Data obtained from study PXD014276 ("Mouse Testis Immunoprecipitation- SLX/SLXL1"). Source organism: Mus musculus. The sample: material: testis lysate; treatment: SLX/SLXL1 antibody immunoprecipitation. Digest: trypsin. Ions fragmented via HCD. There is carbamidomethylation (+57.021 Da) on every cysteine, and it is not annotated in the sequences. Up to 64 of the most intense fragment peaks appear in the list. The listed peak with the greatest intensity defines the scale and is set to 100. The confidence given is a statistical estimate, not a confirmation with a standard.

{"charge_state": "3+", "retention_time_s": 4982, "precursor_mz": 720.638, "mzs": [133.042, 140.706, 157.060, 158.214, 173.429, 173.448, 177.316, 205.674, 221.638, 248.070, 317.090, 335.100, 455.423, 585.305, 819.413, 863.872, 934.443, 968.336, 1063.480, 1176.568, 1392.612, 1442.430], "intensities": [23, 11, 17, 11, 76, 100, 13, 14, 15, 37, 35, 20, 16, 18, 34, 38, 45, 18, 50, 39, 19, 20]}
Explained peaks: a1 (133.042), b2 (248.070), b3-H2O (317.090), b3 (335.100), y5 (585.305), y7 (819.413), y15++ (863.872), y8 (934.443), y9 (1063.480), y10 (1176.568)
Hits: {"CSSVSSCSELEDFSHSVSR": 0.99}
Modified residues: only the fixed ones
Elemental formula: C85H134N26O36S2
Calculated mass: 2158.8895 Da
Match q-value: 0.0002
Taxon: Mus musculus
Residues the ladder does not order: C1-S2, S5-E9, F13-S14, H15-R19